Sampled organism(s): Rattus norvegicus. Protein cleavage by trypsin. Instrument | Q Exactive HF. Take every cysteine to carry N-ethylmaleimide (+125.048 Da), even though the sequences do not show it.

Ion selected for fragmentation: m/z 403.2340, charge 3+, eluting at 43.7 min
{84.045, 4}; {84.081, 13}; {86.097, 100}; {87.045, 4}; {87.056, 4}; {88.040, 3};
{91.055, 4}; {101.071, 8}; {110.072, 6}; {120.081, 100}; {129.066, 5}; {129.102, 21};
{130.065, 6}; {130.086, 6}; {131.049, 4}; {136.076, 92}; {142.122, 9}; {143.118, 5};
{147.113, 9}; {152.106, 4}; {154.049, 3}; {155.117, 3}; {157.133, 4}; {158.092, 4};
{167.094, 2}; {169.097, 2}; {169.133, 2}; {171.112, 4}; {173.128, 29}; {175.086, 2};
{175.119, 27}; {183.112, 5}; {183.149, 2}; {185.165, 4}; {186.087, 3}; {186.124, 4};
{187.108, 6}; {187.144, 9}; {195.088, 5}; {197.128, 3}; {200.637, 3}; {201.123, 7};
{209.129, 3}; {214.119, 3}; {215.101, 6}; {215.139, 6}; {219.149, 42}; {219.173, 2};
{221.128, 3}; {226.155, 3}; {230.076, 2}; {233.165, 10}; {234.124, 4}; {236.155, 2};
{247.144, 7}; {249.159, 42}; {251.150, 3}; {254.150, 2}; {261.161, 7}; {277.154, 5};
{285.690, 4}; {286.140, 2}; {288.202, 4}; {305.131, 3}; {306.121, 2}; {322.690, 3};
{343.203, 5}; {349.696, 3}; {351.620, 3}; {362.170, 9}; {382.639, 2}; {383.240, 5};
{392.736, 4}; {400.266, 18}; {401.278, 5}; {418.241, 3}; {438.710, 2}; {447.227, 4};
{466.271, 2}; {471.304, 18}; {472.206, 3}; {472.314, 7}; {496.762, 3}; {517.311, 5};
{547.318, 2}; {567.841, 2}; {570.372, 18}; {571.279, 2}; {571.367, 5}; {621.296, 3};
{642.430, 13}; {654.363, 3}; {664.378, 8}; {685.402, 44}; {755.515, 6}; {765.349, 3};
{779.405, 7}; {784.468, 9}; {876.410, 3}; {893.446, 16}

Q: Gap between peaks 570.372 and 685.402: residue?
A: It works out to 115.030, which fits aspartate (D) (residue mass 115.027).

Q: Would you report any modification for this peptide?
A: Nope.

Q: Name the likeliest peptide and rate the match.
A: YIFVDVAPKR (firm, 99%)

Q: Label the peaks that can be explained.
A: y1 +R 175.119, y3 +PK 400.266, y3++ 200.637, y4 +A 471.304, y4++ 236.155, y5 +V 570.372, y5++ 285.690, y6 +D 685.402, y6++ 343.203, y7 +V 784.468, y7++ 392.736, y8++ +F 466.271, b2 +YI 277.154, y1-NH3 158.092, y3-NH3 383.240, a2 249.159, internal VA-CO 143.118, internal AP 169.097, internal VA 171.112, internal VD-CO 187.108, internal VD 215.101, internal FV-CO 219.149, internal PK 226.155, internal IF-CO 233.165, internal FV 247.144, internal IF 261.161, internal DVA 286.140, internal FVD 362.170, imm(K-NH3) 84.081, imm(L/I) 86.097, imm(D) 88.040, imm(F) 120.081, imm(Y) 136.076
Further peaks fit a co-eluting peptide: LTVNDFVRDK/3 at m/z 402.89, with y1 147.113, b2 215.139, y3 418.241, y4 517.311, y5 664.378, y6 779.405, y7 893.446